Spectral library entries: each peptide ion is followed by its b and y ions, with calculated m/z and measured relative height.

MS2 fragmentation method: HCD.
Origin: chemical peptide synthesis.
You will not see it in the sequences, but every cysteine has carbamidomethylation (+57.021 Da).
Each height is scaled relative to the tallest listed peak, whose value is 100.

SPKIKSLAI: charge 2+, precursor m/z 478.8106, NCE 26
m=869.582 i=1 "y8+"
m=825.519 i=22 "b8+"
m=772.529 i=29 "y7+"
m=754.482 i=25 "b7+"
m=644.434 i=25 "y6+"
m=554.366 i=8 "b5+"
m=531.350 i=15 "y5+"
m=435.295 i=43 "y8++"
m=426.271 i=17 "b4+"
m=413.263 i=100 "b8++"
m=403.255 i=3 "y4+"
m=386.768 i=62 "y7++"
m=377.745 i=17 "b7++"
m=316.223 i=2 "y3+"
m=313.187 i=11 "b3+"
m=203.139 i=36 "y2+"
m=185.092 i=21 "b2+"
m=132.102 i=22 "y1+"

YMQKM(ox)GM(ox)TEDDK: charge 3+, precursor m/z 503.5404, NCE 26
m=681.754 i=4 "b11++"
m=673.275 i=83 "y11++"
m=624.241 i=27 "b10++"
m=607.755 i=100 "y10++"
m=607.257 i=15 "y5+"
m=551.265 i=4 "b4+"
m=543.726 i=36 "y9++"
m=502.206 i=5 "b8++"
m=295.111 i=16 "b2+"
m=262.140 i=45 "y2+"
m=147.113 i=24 "y1+"

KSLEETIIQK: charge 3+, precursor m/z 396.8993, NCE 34
m=801.435 i=4 "b7+"
m=688.351 i=20 "b6+"
m=602.387 i=13 "y5+"
m=587.304 i=24 "b5+"
m=501.340 i=30 "y4+"
m=458.261 i=25 "b4+"
m=388.255 i=100 "y3+"
m=329.218 i=20 "b3+"
m=275.171 i=54 "y2+"
m=216.134 i=12 "b2+"
m=194.631 i=4 "y3++"
m=147.113 i=74 "y1+"

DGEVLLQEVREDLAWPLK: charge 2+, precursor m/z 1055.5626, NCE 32
m=1964.012 i=3 "b17+"
m=1753.875 i=56 "b15+"
m=1709.958 i=5 "y14+"
m=1596.874 i=8 "y13+"
m=1567.796 i=40 "b14+"
m=1496.759 i=8 "b13+"
m=1483.790 i=8 "y12+"
m=1383.675 i=20 "b12+"
m=1355.732 i=5 "y11+"
m=1268.648 i=3 "b11+"
m=1226.689 i=5 "y10+"
m=1139.605 i=3 "b10+"
m=1127.621 i=3 "y9+"
m=998.049 i=15 "y17++"
m=983.504 i=4 "b9+"
m=971.520 i=1 "y8+"
m=969.538 i=1 "y16++"
m=925.968 i=4 "b16++"
m=905.017 i=6 "y15++"
m=884.436 i=2 "b8+"
m=877.441 i=4 "b15++"
m=855.483 i=5 "y14++"
m=842.477 i=2 "y7+"
m=798.941 i=4 "y13++"
m=784.402 i=4 "b14++"
m=755.393 i=2 "b7+"
m=748.883 i=3 "b13++"
m=742.399 i=2 "y12++"
m=727.450 i=8 "y6+"
m=692.341 i=13 "b12++"
m=634.828 i=2 "b11++"
m=627.335 i=5 "b6+"
m=614.366 i=4 "y5+"
m=570.306 i=1 "b10++"
m=543.329 i=22 "y4+"
m=514.251 i=11 "b5+"
m=401.167 i=15 "b4+"
m=357.250 i=100 "y3+"
m=302.098 i=17 "b3+"
m=260.197 i=9 "y2+"
m=173.056 i=1 "b2+"
m=147.113 i=18 "y1+"

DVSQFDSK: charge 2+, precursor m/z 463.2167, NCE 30
m=711.331 i=100 "y6+"
m=624.299 i=8 "y5+"
m=496.240 i=21 "y4+"
m=349.172 i=10 "y3+"
m=234.145 i=22 "y2+"
m=215.103 i=24 "b2+"
m=147.113 i=28 "y1+"

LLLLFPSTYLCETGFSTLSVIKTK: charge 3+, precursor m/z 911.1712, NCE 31
m=1683.899 i=6 "y15+"
m=1570.815 i=17 "y14+"
m=1410.784 i=13 "y13+"
m=1281.741 i=16 "y12+"
m=1196.627 i=5 "y21++"
m=1180.694 i=16 "y11+"
m=1161.692 i=3 "b10+"
m=1140.085 i=22 "y20++"
m=1123.672 i=9 "y10+"
m=1066.551 i=58 "y19++"
m=1018.024 i=5 "y18++"
m=976.604 i=12 "y9+"
m=974.508 i=9 "y17++"
m=842.453 i=4 "y15++"
m=788.524 i=3 "y7+"
m=785.911 i=4 "y14++"
m=675.440 i=11 "y6+"
m=588.408 i=6 "y5+"
m=489.340 i=15 "y4+"
m=453.344 i=8 "b4+"
m=376.255 i=17 "y3+"
m=340.259 i=58 "b3+"
m=248.160 i=9 "y2+"
m=227.175 i=100 "b2+"
m=147.113 i=12 "y1+"

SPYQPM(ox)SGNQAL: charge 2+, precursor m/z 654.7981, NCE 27
m=1177.494 i=10 "b11+"
m=1106.457 i=29 "b10+"
m=978.399 i=19 "b9+"
m=961.441 i=9 "y9+"
m=864.356 i=15 "b8+"
m=833.382 i=36 "y8+"
m=807.334 i=10 "b7+"
m=720.302 i=23 "b6+"
m=476.214 i=100 "b4+"
m=348.155 i=16 "b3+"
m=331.198 i=4 "y3+"
m=203.139 i=33 "y2+"
m=185.092 i=15 "b2+"
m=132.102 i=26 "y1+"

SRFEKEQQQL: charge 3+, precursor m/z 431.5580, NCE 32
m=905.448 i=6 "b7+"
m=777.389 i=17 "b6+"
m=648.346 i=26 "b5+"
m=603.317 i=17 "y9++"
m=520.251 i=100 "b4+"
m=517.257 i=34 "b8++"
m=453.227 i=31 "b7++"
m=391.209 i=13 "b3+"
m=389.198 i=18 "b6++"
m=244.140 i=32 "b2+"
m=132.102 i=55 "y1+"

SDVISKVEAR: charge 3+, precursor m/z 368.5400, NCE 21
m=802.478 i=3 "y7+"
m=689.394 i=20 "y6+"
m=630.346 i=7 "b6+"
m=508.790 i=32 "y9++"
m=474.267 i=17 "y4+"
m=451.277 i=100 "y8++"
m=401.743 i=81 "y7++"
m=375.199 i=7 "y3+"
m=345.201 i=40 "y6++"
m=302.135 i=8 "b3+"
m=301.685 i=8 "y5++"
m=246.156 i=9 "y2+"
m=203.066 i=32 "b2+"
m=175.119 i=15 "y1+"

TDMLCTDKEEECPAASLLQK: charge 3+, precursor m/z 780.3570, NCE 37
m=1374.657 i=4 "y12+"
m=1352.534 i=7 "b11+"
m=1245.614 i=6 "y11+"
m=1223.492 i=7 "b10+"
m=1116.572 i=6 "y10+"
m=1094.449 i=7 "b9+"
m=987.529 i=12 "y9+"
m=939.932 i=4 "y16++"
m=876.350 i=7 "b15++"
m=859.917 i=3 "y15++"
m=837.312 i=4 "b7+"
m=827.499 i=84 "y8+"
m=809.393 i=21 "y14++"
m=751.880 i=3 "y13++"
m=730.446 i=25 "y7+"
m=659.409 i=37 "y6+"
m=621.237 i=7 "b5+"
m=588.372 i=32 "y5+"
m=501.340 i=17 "y4+"
m=494.268 i=6 "y9++"
m=461.206 i=13 "b4+"
m=414.253 i=21 "y8++"
m=388.255 i=33 "y3+"
m=348.122 i=62 "b3+"
m=275.171 i=27 "y2+"
m=217.082 i=100 "b2+"
m=147.113 i=30 "y1+"

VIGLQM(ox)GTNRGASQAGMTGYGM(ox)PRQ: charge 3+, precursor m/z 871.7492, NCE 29
m=1214.631 i=11 "b12+"
m=1201.044 i=69 "y23++"
m=1184.519 i=31 "y11+"
m=1115.991 i=45 "y21++"
m=1113.482 i=51 "y10+"
m=1056.460 i=14 "y9+"
m=1051.962 i=61 "y20++"
m=978.444 i=64 "y19++"
m=925.420 i=56 "y8+"
m=824.372 i=65 "y7+"
m=779.394 i=8 "b16++"
m=767.350 i=26 "y6+"
m=715.364 i=13 "b14++"
m=604.287 i=33 "y5+"
m=547.266 i=9 "y4+"
m=400.230 i=28 "y3+"
m=383.265 i=11 "b4+"
m=270.181 i=69 "b3+"
m=213.160 i=50 "b2+"
m=147.076 i=100 "y1+"

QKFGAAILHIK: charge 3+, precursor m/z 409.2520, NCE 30
m=969.588 i=3 "y9+"
m=822.520 i=8 "y8+"
m=765.498 i=4 "y7+"
m=716.409 i=2 "b7+"
m=694.461 i=19 "y6+"
m=623.424 i=38 "y5+"
m=603.325 i=9 "b6+"
m=549.345 i=6 "y10++"
m=540.322 i=3 "b10++"
m=532.288 i=4 "b5+"
m=510.340 i=100 "y4+"
m=485.298 i=9 "y9++"
m=483.780 i=1 "b9++"
m=411.763 i=6 "y8++"
m=397.256 i=50 "y3+"
m=383.253 i=5 "y7++"
m=347.734 i=14 "y6++"
m=312.216 i=19 "y5++"
m=302.166 i=2 "b6++"
m=266.648 i=2 "b5++"
m=260.197 i=24 "y2+"
m=257.161 i=1 "b2+"
m=255.674 i=15 "y4++"
m=199.132 i=5 "y3++"
m=147.113 i=21 "y1+"

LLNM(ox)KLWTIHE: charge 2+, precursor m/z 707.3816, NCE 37
m=1187.588 i=1 "y9+"
m=1073.545 i=1 "y8+"
m=1016.560 i=1 "b8+"
m=926.509 i=7 "y7+"
m=915.512 i=1 "b7+"
m=798.414 i=11 "y6+"
m=729.433 i=4 "b6+"
m=685.330 i=18 "y5+"
m=650.840 i=1 "y10++"
m=616.349 i=4 "b5+"
m=594.298 i=2 "y9++"
m=537.276 i=2 "y8++"
m=499.251 i=14 "y4+"
m=488.254 i=3 "b4+"
m=463.758 i=3 "y7++"
m=458.260 i=1 "b7++"
m=398.203 i=11 "y3+"
m=341.218 i=15 "b3+"
m=285.119 i=100 "y2+"
m=227.175 i=19 "b2+"
m=148.060 i=1 "y1+"

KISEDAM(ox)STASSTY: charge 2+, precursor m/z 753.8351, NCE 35
m=1224.541 i=2 "b12+"
m=1137.509 i=11 "b11+"
m=1050.477 i=19 "b10+"
m=979.440 i=18 "b9+"
m=878.392 i=10 "b8+"
m=791.360 i=30 "b7+"
m=644.325 i=35 "b6+"
m=573.288 i=18 "b5+"
m=569.258 i=8 "b11++"
m=525.742 i=2 "b10++"
m=490.224 i=3 "b9++"
m=458.261 i=6 "b4+"
m=439.700 i=4 "b8++"
m=396.184 i=36 "b7++"
m=370.161 i=6 "y3+"
m=329.218 i=8 "b3+"
m=283.129 i=100 "y2+"
m=242.186 i=10 "b2+"
m=182.081 i=95 "y1+"